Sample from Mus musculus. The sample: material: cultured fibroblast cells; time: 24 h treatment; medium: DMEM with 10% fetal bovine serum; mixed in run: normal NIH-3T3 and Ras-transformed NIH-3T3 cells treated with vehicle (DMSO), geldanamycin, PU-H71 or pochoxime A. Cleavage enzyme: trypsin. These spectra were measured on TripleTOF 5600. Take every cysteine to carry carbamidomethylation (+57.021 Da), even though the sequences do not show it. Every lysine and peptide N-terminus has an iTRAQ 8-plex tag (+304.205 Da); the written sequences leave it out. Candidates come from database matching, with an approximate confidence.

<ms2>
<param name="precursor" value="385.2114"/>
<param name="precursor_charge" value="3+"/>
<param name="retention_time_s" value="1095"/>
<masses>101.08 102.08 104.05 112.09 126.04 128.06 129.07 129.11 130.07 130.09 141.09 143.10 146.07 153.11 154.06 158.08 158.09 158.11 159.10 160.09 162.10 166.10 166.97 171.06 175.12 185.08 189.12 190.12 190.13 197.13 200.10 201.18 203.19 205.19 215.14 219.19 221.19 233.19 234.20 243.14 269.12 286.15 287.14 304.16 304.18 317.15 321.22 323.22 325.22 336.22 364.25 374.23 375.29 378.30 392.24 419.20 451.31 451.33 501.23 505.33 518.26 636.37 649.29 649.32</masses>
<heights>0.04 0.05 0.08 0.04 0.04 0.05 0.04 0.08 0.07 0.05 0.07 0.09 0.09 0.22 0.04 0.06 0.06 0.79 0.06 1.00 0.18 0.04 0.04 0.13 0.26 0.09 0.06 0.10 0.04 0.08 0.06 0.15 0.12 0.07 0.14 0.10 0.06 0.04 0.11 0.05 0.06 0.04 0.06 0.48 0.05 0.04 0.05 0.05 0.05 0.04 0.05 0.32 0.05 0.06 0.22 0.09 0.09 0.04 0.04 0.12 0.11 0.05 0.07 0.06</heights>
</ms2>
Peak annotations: 175.12: y1+, 304.16: y2+, 419.20: y3+, 518.26: y4+, 649.29: y5+, 392.24: b1+, 505.33: b2+, 636.37: b3+, 158.09: y1-NH3+, 286.15: y2-H2O+, 501.23: y4-NH3+, 364.25: a1+, 104.05: immonium M, 112.09: immonium R-NH3
Peptide matches:
* SLMVDER 99%
Elemental formula: C41[13C]7H84N13[15N]O16S; Theoretical neutral mass: 1152.6116 Da; Mass error: +0.7 ppm; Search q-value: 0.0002; Protein: Amyloid beta A4 precursor protein-binding family B member 1-interacting protein (Apbb1ip, Q8R5A3); Neutral mass: 1152.612 Da